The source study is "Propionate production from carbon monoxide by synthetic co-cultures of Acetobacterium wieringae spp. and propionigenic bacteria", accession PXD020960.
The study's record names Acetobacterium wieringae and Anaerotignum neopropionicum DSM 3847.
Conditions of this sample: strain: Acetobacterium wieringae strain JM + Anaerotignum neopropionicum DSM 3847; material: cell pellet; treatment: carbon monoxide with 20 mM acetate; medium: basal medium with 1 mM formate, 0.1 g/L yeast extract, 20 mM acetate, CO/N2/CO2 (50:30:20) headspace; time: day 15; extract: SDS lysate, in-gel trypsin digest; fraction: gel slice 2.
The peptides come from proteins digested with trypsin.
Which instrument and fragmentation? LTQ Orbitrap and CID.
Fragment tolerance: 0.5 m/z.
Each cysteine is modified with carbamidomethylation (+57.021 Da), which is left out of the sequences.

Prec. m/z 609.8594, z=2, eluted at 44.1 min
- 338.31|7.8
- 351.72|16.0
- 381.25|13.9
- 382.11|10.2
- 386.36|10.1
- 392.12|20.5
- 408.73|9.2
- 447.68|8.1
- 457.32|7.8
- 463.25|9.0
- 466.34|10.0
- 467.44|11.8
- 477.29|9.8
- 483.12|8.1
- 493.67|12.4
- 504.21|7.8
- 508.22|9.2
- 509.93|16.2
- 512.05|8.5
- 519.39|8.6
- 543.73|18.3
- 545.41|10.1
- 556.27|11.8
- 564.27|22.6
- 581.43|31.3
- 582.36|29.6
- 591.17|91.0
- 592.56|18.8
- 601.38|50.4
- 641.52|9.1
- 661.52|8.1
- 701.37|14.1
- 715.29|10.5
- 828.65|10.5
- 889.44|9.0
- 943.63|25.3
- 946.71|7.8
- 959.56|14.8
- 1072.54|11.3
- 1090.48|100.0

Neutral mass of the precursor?
It is 1217.704 Da, since (m/z − 1.00728) × 2 gives that value.

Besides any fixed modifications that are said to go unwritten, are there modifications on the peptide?
Nope.

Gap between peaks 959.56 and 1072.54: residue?
Gap: 112.98 | Match: leucine or isoleucine (L/I) | Residue mass: 113.08

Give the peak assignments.
715.29 is y7; 828.65 is y8 +I; 943.63 is y9 +D; 1090.48 is y10 +F; 504.21 is b4; 959.56 is b9; 1072.54 is b10 +I

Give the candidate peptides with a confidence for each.
KFDIGDIIGIK (99%)

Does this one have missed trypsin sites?
1 altogether: after K1.